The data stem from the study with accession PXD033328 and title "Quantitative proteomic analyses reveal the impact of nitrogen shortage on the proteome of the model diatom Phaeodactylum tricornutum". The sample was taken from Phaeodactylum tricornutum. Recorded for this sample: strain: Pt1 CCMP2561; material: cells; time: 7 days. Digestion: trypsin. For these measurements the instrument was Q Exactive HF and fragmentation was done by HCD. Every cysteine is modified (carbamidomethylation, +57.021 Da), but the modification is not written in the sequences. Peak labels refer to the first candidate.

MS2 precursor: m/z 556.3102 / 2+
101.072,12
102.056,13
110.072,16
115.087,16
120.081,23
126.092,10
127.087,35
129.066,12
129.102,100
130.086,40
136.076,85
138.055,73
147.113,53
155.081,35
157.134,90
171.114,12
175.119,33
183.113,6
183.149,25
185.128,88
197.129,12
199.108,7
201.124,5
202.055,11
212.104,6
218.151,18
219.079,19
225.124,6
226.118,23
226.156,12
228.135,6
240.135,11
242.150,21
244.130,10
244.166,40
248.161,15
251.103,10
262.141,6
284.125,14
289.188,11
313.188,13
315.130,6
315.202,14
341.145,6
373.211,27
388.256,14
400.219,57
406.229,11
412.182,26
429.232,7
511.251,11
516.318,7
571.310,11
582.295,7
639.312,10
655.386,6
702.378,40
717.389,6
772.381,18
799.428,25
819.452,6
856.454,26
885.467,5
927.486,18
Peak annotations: 147.11: y1, 218.15: y2, 289.19: y3, 388.26: y4, 516.32: y5, 702.38: y7, 799.43: y8, 400.22: y8 2+, 856.45: y9, 927.49: y10, 185.13: b2, 313.19: b4, 129.10: y1-H2O, 130.09: y1-NH3, 201.12: y2-NH3, 157.13: a2, 212.10: int GPG, 226.12: int AGP, 242.15: int VAA, 284.13: int PGE, 315.13: int GEQ, 341.15: int GPGE, 412.18: int PGEQ, 511.25: int PGEQV, 101.07: Imm-Q, 102.06: Imm-E
Possible identities:
1) LAAGPGEQVAAK 0.99
Modifications: none | Elemental formula: C48H82N14O16 | Calculated mass: 1110.6033 Da | Explained intensity: 52% | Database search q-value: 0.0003 | Measured neutral mass: 1110.606 Da | Order taken from the database: L1-A2, G6-E7